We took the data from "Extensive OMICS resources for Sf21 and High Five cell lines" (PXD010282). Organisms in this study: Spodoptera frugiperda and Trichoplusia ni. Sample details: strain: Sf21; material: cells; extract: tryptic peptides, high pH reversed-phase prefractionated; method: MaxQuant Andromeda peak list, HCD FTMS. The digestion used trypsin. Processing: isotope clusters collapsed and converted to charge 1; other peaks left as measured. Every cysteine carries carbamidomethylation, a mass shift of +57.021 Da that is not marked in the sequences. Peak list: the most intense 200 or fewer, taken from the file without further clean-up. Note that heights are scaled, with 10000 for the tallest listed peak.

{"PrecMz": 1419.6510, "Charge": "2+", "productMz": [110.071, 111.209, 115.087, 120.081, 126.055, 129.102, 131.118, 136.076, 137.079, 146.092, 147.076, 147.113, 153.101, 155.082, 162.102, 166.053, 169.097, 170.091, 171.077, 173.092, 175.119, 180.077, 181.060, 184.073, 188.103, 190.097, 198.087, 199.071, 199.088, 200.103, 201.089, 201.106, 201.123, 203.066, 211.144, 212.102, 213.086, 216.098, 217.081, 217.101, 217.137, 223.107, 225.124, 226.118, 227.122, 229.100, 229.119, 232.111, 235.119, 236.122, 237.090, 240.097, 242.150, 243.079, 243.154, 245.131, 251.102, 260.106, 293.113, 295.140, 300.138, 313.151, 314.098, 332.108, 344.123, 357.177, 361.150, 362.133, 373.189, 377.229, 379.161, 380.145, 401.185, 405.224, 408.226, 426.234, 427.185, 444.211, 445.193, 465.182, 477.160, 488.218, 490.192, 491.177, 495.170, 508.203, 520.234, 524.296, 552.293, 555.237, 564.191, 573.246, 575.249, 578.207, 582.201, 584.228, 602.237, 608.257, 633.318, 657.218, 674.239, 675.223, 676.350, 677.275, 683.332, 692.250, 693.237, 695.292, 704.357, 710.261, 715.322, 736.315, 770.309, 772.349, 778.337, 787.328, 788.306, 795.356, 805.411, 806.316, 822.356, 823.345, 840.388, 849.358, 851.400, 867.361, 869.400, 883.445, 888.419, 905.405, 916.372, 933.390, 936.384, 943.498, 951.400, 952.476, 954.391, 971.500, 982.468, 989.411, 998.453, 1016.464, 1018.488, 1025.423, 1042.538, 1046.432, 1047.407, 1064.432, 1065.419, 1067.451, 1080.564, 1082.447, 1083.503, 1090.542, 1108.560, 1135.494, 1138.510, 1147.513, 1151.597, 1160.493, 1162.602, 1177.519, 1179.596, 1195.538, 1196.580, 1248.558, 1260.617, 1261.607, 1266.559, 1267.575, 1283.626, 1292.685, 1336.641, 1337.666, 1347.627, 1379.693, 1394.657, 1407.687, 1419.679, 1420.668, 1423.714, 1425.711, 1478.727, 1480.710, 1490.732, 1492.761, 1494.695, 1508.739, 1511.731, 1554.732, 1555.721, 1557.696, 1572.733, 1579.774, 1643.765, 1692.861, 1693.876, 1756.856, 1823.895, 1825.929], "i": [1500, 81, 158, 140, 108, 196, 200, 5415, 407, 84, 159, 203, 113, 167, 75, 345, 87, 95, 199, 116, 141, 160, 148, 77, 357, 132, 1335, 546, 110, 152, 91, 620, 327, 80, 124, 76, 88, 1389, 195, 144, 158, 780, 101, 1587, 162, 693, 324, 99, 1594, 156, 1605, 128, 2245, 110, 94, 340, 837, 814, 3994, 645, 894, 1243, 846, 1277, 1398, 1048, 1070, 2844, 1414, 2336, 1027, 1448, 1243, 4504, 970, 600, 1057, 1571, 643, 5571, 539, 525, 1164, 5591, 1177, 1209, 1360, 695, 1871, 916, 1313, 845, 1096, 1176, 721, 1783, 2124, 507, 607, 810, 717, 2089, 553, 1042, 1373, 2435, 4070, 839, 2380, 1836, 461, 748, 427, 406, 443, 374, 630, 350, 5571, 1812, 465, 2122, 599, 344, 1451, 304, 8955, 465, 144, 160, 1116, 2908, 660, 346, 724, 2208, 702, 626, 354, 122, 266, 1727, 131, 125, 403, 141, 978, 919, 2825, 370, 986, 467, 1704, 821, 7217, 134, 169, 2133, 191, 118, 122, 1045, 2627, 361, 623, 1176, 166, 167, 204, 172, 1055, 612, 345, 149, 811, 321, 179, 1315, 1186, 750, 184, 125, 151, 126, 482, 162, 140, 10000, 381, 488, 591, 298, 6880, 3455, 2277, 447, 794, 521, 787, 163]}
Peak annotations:
m/z 465.18: y4
m/z 602.24: y5 +H
m/z 715.32: y6 +L
m/z 772.35: y7 +G
m/z 869.40: y8 +P
m/z 1016.46: y9 +F
m/z 1147.51: y10 +M
m/z 1347.63: y12 +SI
m/z 1572.73: y14 +PQ
m/z 1643.77: y15 +A
m/z 1756.86: y16 +L
m/z 216.10: b2 +QS
m/z 379.16: b3 +Y
m/z 508.20: b4 +E
m/z 710.26: b6 +SD
m/z 823.35: b7 +L
m/z 951.40: b8 +Q
m/z 1082.45: b9 +M
m/z 1195.54: b10 +L
m/z 1266.56: b11 +A
m/z 401.19: y4-CH4SO
m/z 1083.50: y10-CH4SO
m/z 1283.63: y12-CH4SO
m/z 1508.74: y14-CH4SO
m/z 1554.73: y14-H2O
m/z 1555.72: y14-NH3
m/z 1579.77: y15-CH4SO
m/z 1692.86: y16-CH4SO
m/z 1823.90: y17-CH4SO
m/z 198.09: b2-H2O
m/z 199.07: b2-NH3
m/z 361.15: b3-H2O
m/z 362.13: b3-NH3
m/z 490.19: b4-H2O
m/z 491.18: b4-NH3
m/z 578.21: b5-NH3
m/z 692.25: b6-H2O
m/z 693.24: b6-NH3
m/z 806.32: b7-NH3
m/z 933.39: b8-H2O
m/z 1064.43: b9-H2O
m/z 1065.42: b9-NH3
m/z 1177.52: b10-H2O
m/z 1248.56: b11-H2O
m/z 188.10: a2
m/z 795.36: a7
m/z 155.08: int PG
m/z 169.10: int AP
m/z 201.12: int SI
m/z 203.07: int SD
m/z 217.08: int ES
m/z 217.14: int ML-CO
m/z 223.11: int SY-CO
m/z 226.12: int PQ
m/z 229.12: int DL
m/z 232.11: int QM-CO
m/z 235.12: int HP
m/z 242.15: int LQ
m/z 245.13: int ML
m/z 251.10: int SY
m/z 260.11: int QM
m/z 293.11: int YE
m/z 295.14: int PQS-H2O
m/z 313.15: int PQS
m/z 314.10: int ESD-H2O
m/z 332.11: int ESD
m/z 357.18: int DLQ
m/z 373.19: int LQM
m/z 380.15: int SYE
m/z 405.22: int PGLH
m/z 426.23: int PQSI
m/z 444.21: int SDLQ
m/z 445.19: int ESDL
m/z 488.22: int DLQM
m/z 495.17: int YESD
m/z 110.07: Imm-H
m/z 120.08: Imm-F
m/z 136.08: Imm-Y
m/z 137.08: Imm-Y 13C
m/z 199.09: b2-H2O 13C
m/z 217.10: b2 13C
m/z 227.12: int PQ 13C
m/z 236.12: int HP 13C
m/z 243.15: int LQ 13C
m/z 1693.88: y16-CH4SO 13C
Peptide call: QSYESDLQMLAPQSIMFPGLHPM[+15.9949]AM - 0.75; else QSYESDLQMLAPQSIMFPGLHPMAM[+15.9949] - 0.25
The doubt is over which residue is modified.